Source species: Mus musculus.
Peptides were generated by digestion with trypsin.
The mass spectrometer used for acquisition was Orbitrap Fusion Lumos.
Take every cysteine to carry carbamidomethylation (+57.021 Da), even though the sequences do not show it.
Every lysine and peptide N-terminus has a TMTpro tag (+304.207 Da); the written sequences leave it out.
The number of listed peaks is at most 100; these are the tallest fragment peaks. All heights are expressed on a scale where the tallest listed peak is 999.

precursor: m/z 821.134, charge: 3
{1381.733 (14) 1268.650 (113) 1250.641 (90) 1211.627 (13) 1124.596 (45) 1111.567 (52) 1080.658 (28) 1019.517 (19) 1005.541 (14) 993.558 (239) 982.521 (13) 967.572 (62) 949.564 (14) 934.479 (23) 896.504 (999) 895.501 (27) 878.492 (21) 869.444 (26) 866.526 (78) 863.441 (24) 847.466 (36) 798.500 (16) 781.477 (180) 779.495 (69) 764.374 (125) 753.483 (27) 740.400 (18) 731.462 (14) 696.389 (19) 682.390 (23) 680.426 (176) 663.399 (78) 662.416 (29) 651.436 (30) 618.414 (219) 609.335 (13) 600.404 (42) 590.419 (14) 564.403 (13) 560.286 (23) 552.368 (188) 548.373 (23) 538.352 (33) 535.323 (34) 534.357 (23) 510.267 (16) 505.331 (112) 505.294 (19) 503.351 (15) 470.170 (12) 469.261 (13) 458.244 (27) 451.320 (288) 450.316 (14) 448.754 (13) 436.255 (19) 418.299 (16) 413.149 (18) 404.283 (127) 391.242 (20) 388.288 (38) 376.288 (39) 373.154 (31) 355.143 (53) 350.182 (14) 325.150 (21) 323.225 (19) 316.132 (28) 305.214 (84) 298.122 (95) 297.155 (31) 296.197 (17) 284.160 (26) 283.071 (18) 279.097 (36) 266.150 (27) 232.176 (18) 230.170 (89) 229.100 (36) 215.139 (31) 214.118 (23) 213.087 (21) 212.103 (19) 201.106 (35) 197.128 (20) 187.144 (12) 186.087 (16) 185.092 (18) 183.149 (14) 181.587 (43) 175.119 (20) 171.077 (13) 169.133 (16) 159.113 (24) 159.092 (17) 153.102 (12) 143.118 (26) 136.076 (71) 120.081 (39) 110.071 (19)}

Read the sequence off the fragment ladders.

Precursor at m/z 821.134 and 3+, hence neutral mass 2460.380 Da.

y ions in order from the C-terminus, measured from water plus a proton (19.018):
y1 451.320: +432.302 = K(+304.21)
y2 552.368: +101.048 = T
y3 680.426: +128.058 = Q
y4 779.495: +99.069 = V
y5 866.526: +87.031 = S
y6 967.572: +101.046 = T
y7 1080.658: +113.086 = L/I
Remainder from the last y ion to MH+: 1380.73 = a gap, left open

b series, N-terminal residue first, counted from a proton (1.007):
b1 404.283: +403.276 = V with the terminal +304.21
b2 505.331: +101.048 = T
b3 618.414: +113.083 = L/I
b4 781.477: +163.063 = Y
b5 896.504: +115.027 = D
b6 993.558: +97.054 = P
b7 1124.596: +131.038 = M
b8 1211.627: +87.031 = S
b9 1268.650: +57.023 = G
b10 1381.733: +113.083 = L/I

Spectrum assigned to VTLYDPMSGILTSVQTK (calc. 2460.379 Da). The masses do not tell L from I, so that choice is not read from the ladders.

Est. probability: 99%
Annotated peaks:
451.320,y1+
552.368,y2+
680.426,y3+
779.495,y4+
866.526,y5+
967.572,y6+
1080.658,y7+
404.283,b1+
505.331,b2+
618.414,b3+
781.477,b4+
896.504,b5+
993.558,b6+
1124.596,b7+
1211.627,b8+
1268.650,b9+
1381.733,b10+
534.357,y2-H2O+
662.416,y3-H2O+
663.399,y3-NH3+
949.564,y6-H2O+
600.404,b3-H2O+
878.492,b5-H2O+
1250.641,b9-H2O+
376.288,a1+
590.419,a3+
753.483,a4+
185.092,int(DP-CO)
187.144,int(TL-CO)
197.128,int(TL-H2O)
201.106,int(PM-CO)
213.087,int(DP)
215.139,int(TL)
229.100,int(PM)
279.097,int(YD)
298.122,int(PMS-H2O)
316.132,int(PMS)
373.154,int(PMSG)
136.076,imm Y
305.214,tag ion